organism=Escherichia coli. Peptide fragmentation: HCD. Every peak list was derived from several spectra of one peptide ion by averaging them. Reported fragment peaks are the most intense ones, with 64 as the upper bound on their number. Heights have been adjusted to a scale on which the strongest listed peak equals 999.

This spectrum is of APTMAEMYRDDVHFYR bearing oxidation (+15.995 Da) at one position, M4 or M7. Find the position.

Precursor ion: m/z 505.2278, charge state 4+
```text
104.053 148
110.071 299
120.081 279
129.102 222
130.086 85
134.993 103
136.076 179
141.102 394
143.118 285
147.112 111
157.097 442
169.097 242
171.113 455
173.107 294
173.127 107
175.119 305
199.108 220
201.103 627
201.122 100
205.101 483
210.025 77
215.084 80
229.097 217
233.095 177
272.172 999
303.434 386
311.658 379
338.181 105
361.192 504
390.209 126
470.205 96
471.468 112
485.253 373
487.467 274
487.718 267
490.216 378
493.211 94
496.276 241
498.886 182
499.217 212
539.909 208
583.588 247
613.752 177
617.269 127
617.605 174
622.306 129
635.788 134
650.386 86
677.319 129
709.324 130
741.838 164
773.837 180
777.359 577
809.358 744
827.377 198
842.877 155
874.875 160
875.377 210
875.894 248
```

Judged by y12(3+) at 539.909, y11(2+) at 773.837 and y12(2+) at 809.358, the fit is to M7 and not to M4. The modification sits at M7, so the peptide is APTMAEM(ox)YRDDVHFYR.

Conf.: near certain
Fragment ions:
175.119,y1 +R
338.181,y2 +Y
485.253,y3 +F
622.306,y4 +H
311.658,y4(2+)
361.192,y5(2+) +V
709.324,y10(2+)
773.837,y11(2+) +E
809.358,y12(2+) +A
539.909,y12(3+)
874.875,y13(2+) +M
583.588,y13(3+)
617.269,y14(3+) +T
487.467,y15(4+) +P
169.097,b2 +AP
677.319,y10-64(2+)
741.838,y11-64(2+)
777.359,y12-64(2+)
842.877,y13-64(2+)
141.102,a2
104.053,immonium M
110.071,immonium H
120.081,immonium F
136.076,immonium Y
487.718,y15(4+)+i
617.605,y14(3+)+i
875.377,y13(2+)+i